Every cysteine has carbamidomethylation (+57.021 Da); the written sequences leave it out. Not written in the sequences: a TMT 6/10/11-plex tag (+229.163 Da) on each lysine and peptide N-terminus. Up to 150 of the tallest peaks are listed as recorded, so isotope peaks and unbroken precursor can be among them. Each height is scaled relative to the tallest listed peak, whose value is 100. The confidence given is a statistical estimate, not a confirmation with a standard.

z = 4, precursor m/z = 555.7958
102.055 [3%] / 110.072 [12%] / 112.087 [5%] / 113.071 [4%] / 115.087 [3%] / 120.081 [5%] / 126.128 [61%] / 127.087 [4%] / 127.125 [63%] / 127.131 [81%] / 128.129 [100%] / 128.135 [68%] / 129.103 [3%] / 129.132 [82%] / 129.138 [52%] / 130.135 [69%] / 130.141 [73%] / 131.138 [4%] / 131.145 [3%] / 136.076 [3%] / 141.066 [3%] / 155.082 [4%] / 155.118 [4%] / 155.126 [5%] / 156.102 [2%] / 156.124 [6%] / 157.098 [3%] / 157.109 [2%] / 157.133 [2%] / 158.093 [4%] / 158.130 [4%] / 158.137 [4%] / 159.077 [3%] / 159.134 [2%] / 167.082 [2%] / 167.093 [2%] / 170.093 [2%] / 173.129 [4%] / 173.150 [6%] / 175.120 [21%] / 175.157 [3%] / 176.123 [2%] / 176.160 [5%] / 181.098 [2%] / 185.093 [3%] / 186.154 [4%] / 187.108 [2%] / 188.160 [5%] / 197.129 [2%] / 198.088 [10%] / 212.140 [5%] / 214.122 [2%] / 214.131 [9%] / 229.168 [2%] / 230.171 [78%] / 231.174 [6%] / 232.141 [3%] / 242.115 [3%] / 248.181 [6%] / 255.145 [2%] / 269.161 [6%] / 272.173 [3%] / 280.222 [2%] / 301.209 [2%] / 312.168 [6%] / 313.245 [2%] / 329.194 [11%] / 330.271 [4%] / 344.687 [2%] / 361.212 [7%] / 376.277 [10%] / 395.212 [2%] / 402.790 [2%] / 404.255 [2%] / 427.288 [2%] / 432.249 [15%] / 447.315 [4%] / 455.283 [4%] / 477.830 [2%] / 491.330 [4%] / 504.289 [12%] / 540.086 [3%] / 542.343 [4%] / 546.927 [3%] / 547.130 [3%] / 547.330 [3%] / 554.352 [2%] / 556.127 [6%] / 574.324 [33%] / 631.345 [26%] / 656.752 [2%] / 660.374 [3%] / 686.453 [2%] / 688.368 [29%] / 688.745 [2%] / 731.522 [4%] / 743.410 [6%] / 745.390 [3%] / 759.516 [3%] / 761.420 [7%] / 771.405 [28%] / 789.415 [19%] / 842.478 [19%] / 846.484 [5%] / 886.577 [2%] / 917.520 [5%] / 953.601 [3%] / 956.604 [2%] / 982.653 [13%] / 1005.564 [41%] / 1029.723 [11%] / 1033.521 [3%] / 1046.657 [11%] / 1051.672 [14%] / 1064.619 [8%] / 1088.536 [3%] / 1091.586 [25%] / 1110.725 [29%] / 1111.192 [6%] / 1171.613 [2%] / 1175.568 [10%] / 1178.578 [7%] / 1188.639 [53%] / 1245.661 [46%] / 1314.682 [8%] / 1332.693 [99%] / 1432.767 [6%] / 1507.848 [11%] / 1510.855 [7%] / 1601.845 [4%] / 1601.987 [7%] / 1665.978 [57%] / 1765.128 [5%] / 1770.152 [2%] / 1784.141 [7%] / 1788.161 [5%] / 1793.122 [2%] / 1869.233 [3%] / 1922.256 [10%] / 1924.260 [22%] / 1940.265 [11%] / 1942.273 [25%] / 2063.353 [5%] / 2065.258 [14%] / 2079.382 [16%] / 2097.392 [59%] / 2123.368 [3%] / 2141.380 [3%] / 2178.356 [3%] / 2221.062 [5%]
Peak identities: 175.120 is y1+; 232.141 is y2+; 329.194 is y3+; 686.453 is y4+; 846.484 is y5+; 917.520 is y6+; 1091.586 is y8+; 1188.639 is y9+; 1245.661 is y10+; 1332.693 is y11+; 361.212 is b1+; 432.249 is b2+; 574.324 is b4+; 631.345 is b5+; 688.368 is b6+; 789.415 is b7+; 157.109 is y1-H2O+; 158.093 is y1-NH3+; 214.131 is y2-H2O+; 312.168 is y3-NH3+; 1171.613 is y9-NH3+; 1314.682 is y11-H2O+; 771.405 is b7-H2O+; 404.255 is a2+; 660.374 is a6+; 761.420 is a7+; 242.115 is SGP internal; 112.087 is imm. R-NH3; 230.171 is cleaved tag; 126.128 is reporter; 127.125 is reporter; 127.131 is reporter; 128.129 is reporter; 128.135 is reporter; 129.132 is reporter; 129.138 is reporter; 130.135 is reporter; 130.141 is reporter; 131.138 is reporter; 131.145 is reporter; 176.123 is y1+ 13C; 231.174 is cleaved tag 13C
Peptide call: MAAAGGTVSGPSSACKPGR
Confidence: confident
Also possible: nothing close
Modified residues: only the fixed ones | Molecular formula: C86[13C]8H160N26[15N]2O29S2 | Monoisotopic mass: 2219.1557 Da | Error: -0.7 ppm | Cleavages seen: 16 of 18 | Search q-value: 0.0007 | Protein match: E3 ubiquitin-protein ligase HECTD1 (HECTD1, Q9ULT8) | Residues: 240-258 | Organism: Homo sapiens | Order not fixed by the main ion series: none

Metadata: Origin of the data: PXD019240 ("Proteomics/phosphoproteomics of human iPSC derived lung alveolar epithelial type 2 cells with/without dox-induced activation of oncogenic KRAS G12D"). Sample source (organism): Homo sapiens. Experimental condition: strain: iPSC line with NKX2-1 GFP and SFTPC tdTomato reporters; material: iPSC-derived alveolar epithelial type 2 cells; genotype: doxycycline-inducible KRAS G12D in AAVS1; extract: whole proteome; tmt mix: doxycycline vs vehicle. Protease: trypsin. The instrument was Q Exactive HF-X. Fragment m/z values are singly charged equivalents where a charge could be assigned, and as recorded otherwise.